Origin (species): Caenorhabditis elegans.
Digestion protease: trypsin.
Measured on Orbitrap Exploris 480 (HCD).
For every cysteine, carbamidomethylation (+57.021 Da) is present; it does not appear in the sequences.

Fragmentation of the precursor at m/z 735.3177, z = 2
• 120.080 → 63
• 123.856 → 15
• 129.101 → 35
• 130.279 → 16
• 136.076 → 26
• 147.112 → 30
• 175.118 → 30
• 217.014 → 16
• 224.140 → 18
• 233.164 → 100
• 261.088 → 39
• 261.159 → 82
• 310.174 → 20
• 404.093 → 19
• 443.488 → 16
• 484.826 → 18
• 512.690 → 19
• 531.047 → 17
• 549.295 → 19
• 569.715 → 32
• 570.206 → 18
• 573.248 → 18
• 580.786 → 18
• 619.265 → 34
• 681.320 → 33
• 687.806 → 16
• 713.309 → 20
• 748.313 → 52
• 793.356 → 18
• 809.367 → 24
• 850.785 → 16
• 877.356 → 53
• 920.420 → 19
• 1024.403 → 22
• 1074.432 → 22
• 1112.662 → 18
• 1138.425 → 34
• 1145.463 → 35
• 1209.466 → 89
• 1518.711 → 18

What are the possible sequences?
LFANM[Oxidation]EEEDAER - confident, 99%

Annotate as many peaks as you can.
F immonium 120.080
y1 175.118
a2 233.164
b2 261.159
y8++ 512.690
y9++ 569.715
y5 619.265
y6 748.313
y7 877.356
y8 1024.403
y9-CH4SO 1074.432
y9 1138.425
y10-CH4SO 1145.463
y10 1209.466

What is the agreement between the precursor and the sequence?
Against the calculated m/z of 735.3143, the error is +4.6 ppm.